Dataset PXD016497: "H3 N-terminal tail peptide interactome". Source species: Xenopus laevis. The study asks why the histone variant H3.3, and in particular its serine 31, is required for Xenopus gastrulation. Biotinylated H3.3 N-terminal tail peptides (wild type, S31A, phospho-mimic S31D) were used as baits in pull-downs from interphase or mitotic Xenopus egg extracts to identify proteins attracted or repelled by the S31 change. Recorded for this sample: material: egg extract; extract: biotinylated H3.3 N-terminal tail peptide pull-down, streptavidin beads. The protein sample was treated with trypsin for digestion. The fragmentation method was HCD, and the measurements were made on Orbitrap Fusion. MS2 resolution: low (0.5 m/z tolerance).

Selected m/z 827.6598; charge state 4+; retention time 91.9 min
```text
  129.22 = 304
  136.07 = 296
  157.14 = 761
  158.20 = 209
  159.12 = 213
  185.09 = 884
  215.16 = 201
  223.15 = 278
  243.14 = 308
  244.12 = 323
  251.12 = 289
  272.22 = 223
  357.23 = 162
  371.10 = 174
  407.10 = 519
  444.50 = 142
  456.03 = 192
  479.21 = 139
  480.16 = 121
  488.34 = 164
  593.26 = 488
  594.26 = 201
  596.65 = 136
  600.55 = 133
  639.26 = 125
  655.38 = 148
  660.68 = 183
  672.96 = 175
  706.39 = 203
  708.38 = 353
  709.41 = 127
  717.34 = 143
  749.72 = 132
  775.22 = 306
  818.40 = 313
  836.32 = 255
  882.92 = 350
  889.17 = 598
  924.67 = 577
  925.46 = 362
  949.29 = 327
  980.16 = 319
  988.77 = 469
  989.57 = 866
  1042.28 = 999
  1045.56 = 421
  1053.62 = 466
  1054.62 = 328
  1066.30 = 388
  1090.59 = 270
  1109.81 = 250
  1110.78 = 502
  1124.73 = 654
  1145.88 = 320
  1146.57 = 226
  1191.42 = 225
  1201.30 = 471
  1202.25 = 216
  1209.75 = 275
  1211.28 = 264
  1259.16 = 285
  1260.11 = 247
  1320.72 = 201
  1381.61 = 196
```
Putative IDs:
- LASYLDKVQALEEANNDLENKIQDWYD(-18.01)K (85%)
Modified residues: dehydration on D27 | Calculated mass: 3306.6045 Da | Error: +1.7 ppm | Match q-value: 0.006 | Protein: Keratin, type I cytoskeletal 9 (KRT9, P35527) | Protein's organism: Homo sapiens
Peak assignments: y2 244.12 | y3 407.10 | y4 593.26 | y5 708.38 | y6 836.32 | y7 949.29 | y9 1191.42 | y10 1320.72 | y11++ 717.34 | y14++ 889.17 | y15++ 924.67 | y16++ 988.77 | y17++ 1053.62 | y18++ 1109.81 | y19++ 1145.88 | y20++ 1209.75 | y21++ 1259.16 | b2 185.09 | b3 272.22 | a2 157.14 | Y immonium 136.07 | W immonium 159.12 | y4 iso1 594.26 | y5 iso1 709.41